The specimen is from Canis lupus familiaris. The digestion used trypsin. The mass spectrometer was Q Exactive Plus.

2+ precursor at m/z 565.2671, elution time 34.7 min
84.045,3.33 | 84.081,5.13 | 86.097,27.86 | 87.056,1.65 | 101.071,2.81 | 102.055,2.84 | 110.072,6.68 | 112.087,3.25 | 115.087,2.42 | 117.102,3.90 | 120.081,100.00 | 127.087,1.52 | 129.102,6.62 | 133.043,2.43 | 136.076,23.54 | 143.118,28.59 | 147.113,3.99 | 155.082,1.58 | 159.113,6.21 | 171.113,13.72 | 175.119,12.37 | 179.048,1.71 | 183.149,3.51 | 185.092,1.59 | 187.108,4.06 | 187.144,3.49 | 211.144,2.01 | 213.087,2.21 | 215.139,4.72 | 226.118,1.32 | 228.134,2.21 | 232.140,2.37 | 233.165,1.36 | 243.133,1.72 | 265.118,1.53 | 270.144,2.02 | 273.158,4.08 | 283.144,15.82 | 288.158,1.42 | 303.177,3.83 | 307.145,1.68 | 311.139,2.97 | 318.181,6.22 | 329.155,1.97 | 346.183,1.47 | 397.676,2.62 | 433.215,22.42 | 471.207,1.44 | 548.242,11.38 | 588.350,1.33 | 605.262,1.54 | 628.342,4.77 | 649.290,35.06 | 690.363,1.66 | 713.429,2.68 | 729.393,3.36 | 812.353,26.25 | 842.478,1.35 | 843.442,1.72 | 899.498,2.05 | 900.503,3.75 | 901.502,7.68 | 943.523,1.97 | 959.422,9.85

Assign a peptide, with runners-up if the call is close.
GLFYTDSNGR (very strong)

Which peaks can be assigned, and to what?
120.081 = F immonium; 649.290 = y6; 143.118 = a2; 86.097 = L/I immonium; 812.353 = y7; 136.076 = Y immonium; 433.215 = y4; 283.144 = FY-CO internal; 171.113 = b2; 175.119 = y1; 548.242 = y5; 959.422 = y8; 318.181 = b3; 112.087 = R-NH3 immonium; 311.139 = FY internal; 397.676 = y7-H2O++; 232.140 = y2; 329.155 = y3-NH3; 87.056 = N immonium; 265.118 = YT internal; 346.183 = y3; 471.207 = y8-H2O++